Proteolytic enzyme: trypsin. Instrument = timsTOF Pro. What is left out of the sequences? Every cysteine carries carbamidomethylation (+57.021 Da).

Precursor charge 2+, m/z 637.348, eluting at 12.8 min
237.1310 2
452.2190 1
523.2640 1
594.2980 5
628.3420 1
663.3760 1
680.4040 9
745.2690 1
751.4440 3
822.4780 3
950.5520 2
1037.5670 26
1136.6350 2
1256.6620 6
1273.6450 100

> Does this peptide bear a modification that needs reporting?
No, none.

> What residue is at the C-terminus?
Arginine (R).

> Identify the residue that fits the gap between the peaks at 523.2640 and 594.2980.
They sit 71.0340 apart, and that matches alanine (A) (residue mass 71.0371).

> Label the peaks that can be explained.
680.4040 [y6], 751.4440 [y7], 822.4780 [y8], 950.5520 [y10], 1037.5670 [y11], 1136.6350 [y12], 237.1310 [b2], 452.2190 [b5], 523.2640 [b6], 594.2980 [b7], 663.3760 [y6-NH3], 628.3420 [parent-H2O 2+]

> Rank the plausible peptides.
* HVSGAAAPPLPTR (very high)

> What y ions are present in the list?
y6, y7, y8, y10, y11 and y12.

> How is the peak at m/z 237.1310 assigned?
The ion at m/z 237.1310 is b2, corresponding to the first 2 residues (HV), charge 1+.

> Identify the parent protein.
Uncharacterized protein (PDIGIT_LOCUS988, A0A9W4U219), residues 23 to 35.

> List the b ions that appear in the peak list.
b2, b5, b6 and b7.